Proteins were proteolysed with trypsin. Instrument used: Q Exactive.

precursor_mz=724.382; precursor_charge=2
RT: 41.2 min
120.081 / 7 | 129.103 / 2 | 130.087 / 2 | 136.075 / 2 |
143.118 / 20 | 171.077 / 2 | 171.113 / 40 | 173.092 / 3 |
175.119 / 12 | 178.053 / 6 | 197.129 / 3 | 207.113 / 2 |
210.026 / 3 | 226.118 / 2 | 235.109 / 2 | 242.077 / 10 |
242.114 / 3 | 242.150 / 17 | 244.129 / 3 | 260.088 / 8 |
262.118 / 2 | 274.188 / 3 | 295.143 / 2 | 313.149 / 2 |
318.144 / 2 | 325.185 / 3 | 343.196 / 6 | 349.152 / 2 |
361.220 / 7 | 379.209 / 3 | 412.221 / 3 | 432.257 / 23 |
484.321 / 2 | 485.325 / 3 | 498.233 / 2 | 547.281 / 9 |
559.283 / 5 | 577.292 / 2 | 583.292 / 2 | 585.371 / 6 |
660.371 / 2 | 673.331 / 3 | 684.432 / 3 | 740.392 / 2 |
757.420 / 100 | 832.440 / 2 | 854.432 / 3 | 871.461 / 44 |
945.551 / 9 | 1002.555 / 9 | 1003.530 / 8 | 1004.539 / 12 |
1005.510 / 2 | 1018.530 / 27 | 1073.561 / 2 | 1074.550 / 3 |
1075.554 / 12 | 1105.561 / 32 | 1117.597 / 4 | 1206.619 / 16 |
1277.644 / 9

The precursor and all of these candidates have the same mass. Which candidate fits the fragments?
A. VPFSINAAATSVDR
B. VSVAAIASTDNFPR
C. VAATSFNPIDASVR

Which one? C, VAATSFNPIDASVR. Totals of matched b and y ions: 4 for A, 1 for B and 17 for C.

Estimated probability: 99%
Fragment assignments:
175.12 → y1
274.19 → y2
361.22 → y3
432.26 → y4
547.28 → y5
660.37 → y6
757.42 → y7
379.21 → y7^2+
871.46 → y8
1018.53 → y9
1105.56 → y10
1206.62 → y11
1277.64 → y12
171.11 → b2
242.15 → b3
343.20 → b4
577.29 → b6
740.39 → y7-NH3
854.43 → y8-NH3
325.19 → b4-H2O
412.22 → b5-H2O
559.28 → b6-H2O
673.33 → b7-H2O
143.12 → a2
173.09 → internal-AT
207.11 → internal-SF-CO
226.12 → internal-AAT-H2O
235.11 → internal-SF
244.13 → internal-AAT
262.12 → internal-FN
349.15 → internal-SFN
120.08 → imm F